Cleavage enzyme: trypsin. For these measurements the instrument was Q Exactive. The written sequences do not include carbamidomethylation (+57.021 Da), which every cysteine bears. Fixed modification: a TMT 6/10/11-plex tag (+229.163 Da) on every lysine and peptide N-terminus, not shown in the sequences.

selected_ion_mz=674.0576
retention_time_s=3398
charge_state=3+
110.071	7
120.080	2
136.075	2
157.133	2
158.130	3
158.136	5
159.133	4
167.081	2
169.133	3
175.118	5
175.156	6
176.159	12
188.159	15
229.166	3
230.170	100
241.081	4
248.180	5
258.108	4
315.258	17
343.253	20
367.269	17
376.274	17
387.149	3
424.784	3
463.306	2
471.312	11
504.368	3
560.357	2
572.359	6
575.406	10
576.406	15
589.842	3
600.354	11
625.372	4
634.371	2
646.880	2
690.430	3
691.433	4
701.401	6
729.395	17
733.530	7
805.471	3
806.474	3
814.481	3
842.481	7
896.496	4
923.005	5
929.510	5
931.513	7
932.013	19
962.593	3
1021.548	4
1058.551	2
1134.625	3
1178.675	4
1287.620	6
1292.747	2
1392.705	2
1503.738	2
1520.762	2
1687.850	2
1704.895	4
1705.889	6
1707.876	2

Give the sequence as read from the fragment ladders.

A precursor at m/z 674.0576 with charge 3+ means a neutral mass of 2019.151 Da.

Start at 19.018 (water plus a proton) and follow the y series from the C-terminus:
y1 376.274: +357.256 = K(+229.16)
y2 733.530: +357.256 = K(+229.16)
y4 962.593: +229.063 = possibly D + N
y6 1178.675: +216.082 = possibly D + T, or E + S
The whole peptide (MH+) lies 841.48 above the last y ion, matching a gap (residues unknown)

Beginning at a proton (1.007), read the b ions from the N-terminus:
b1 343.253: +342.246 = L/I with the terminal +229.16
b2 471.312: +128.059 = Q
b3 600.354: +129.042 = E
b4 729.395: +129.041 = E
b5 842.481: +113.086 = L/I
b6 929.510: +87.029 = S
b7 1058.551: +129.041 = E
b9 1287.620: +229.069 = possibly D + N
From the last b ion to the whole peptide (MH+ - H2O): 714.53 = a mass that would fit K(+229.16) + K(+229.16)

Partial sequence: LQEELSE[229.069 Da]KK. Any L could be I.

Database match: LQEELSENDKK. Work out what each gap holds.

- ND: calculated 229.070, observed 229.069
Total: 2019.146 Da calculated, 2019.151 Da from the precursor.

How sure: 99%
Ions assigned:
cleaved tag: 230.170
a1: 315.258
b1: 343.253
y2^2: 367.269
y1: 376.274
internal-QEE: 387.149
y3^2: 424.784
b2: 471.312
a3: 572.359
y6^2: 589.842
b3: 600.354
a4: 701.401
b4: 729.395
y2: 733.530
a5: 814.481
b5: 842.481
b6: 929.510
y4: 962.593
b7: 1058.551
y6: 1178.675
b9: 1287.620